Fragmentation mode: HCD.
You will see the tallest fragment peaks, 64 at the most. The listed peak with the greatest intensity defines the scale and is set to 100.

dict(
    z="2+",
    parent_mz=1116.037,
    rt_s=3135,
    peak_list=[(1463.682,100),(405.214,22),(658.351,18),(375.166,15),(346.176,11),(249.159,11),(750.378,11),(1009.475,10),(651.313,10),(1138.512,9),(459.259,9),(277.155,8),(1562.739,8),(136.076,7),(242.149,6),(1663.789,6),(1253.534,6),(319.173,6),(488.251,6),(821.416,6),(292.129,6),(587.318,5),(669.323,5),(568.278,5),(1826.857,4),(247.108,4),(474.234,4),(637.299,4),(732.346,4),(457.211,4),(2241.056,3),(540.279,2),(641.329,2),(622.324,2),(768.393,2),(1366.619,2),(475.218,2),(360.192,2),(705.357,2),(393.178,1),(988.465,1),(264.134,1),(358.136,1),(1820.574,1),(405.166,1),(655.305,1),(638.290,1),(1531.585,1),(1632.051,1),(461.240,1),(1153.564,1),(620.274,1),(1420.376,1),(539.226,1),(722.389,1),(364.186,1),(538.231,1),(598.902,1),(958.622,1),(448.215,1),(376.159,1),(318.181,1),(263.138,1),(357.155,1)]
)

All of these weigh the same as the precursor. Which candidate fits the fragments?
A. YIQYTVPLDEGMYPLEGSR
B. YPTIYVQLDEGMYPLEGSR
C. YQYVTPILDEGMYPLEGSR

Option A: YIQYTVPLDEGMYPLEGSR. Series b and y, matched ions: 18 for A, 8 for B and 10 for C.

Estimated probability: 0.99
Peak labels:
- imm Y, 136.076
- IQ internal, 242.149
- a2+, 249.159
- QY-CO internal, 264.134
- b2+, 277.155
- QY internal, 292.129
- y3+, 319.173
- YTV-H2O internal, 346.176
- YTV internal, 364.186
- QYT-H2O internal, 375.166
- QYT internal, 393.178
- b3+, 405.214
- y4+, 448.215
- YTVP internal, 461.240
- a4+, 540.279
- b4+, 568.278
- y6-NH3+, 641.329
- b5-H2O+, 651.313
- y6+, 658.351
- b5+, 669.323
- y13++, 732.346
- b6-H2O+, 750.378
- b6+, 768.393
- y7+, 821.416
- y9+, 1009.475
- y10+, 1138.512
- y11+, 1253.534
- y12+, 1366.619
- y13+, 1463.682
- y14+, 1562.739
- y15+, 1663.789
- y16+, 1826.857